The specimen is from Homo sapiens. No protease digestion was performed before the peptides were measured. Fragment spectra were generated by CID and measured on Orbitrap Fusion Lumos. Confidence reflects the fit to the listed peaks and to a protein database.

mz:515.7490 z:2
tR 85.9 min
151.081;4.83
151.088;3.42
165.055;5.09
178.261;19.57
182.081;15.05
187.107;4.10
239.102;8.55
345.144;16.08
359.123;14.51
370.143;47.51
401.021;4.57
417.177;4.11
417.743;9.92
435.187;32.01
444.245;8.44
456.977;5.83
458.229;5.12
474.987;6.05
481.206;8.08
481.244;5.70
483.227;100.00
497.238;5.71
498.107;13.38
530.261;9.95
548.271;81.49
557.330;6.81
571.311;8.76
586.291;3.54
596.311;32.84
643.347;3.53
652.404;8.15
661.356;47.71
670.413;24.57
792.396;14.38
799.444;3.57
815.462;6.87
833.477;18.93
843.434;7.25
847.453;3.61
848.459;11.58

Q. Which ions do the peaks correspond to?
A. 182.081 is y1, 239.102 is y2, 370.143 is y3, 417.177 is b4-H2O, 435.187 is b4, 483.227 is y4, 530.261 is b5-H2O, 548.271 is b5, 596.311 is y5, 643.347 is b6-H2O, 661.356 is b6, 792.396 is b7

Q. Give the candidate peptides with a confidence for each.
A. SFAEIIMGY, probability 99%

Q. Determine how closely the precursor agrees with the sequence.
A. That is an error of -0.7 ppm, since the calculated m/z is 515.7493.

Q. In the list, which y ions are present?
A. y1, y2, y3, y4 and y5.

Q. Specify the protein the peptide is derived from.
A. Signal transducer and activator of transcription 3 (STAT3, P40763), residues 649 to 657.

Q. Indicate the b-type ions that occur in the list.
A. b4, b5, b6 and b7.